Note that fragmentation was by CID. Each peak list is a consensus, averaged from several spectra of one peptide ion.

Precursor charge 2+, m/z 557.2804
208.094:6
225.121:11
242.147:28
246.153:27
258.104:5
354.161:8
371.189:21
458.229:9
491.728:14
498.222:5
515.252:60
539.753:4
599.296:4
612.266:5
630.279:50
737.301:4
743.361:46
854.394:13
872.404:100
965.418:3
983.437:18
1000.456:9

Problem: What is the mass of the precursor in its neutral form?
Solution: It comes to 1112.546 Da, via (m/z − 1.00728) × 2.

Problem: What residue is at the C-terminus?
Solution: Arginine (R)

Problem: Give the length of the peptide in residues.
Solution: 10 residues long.

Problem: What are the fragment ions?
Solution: 246.153 -> y2 +AR | 458.229 -> y4 +PD | 515.252 -> y5 +G | 630.279 -> y6 +D | 743.361 -> y7 +L | 872.404 -> y8 +E | 1000.456 -> y9 +Q | 242.147 -> b2 +LQ | 371.189 -> b3 +E | 599.296 -> b5 +LD | 498.222 -> y5-17 | 612.266 -> y6-18 | 854.394 -> y8-18 | 983.437 -> y9-17 | 491.728 -> y9-18(2+) | 225.121 -> b2-17 | 354.161 -> b3-17 | 258.104 -> QE internal

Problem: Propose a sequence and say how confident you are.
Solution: LQELDGPDAR
Match confidence: near certain, 99%
Other candidates: none close

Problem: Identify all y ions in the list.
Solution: y2, y4, y5, y6, y7, y8 and y9.

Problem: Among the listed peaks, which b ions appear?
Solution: b2, b3 and b5.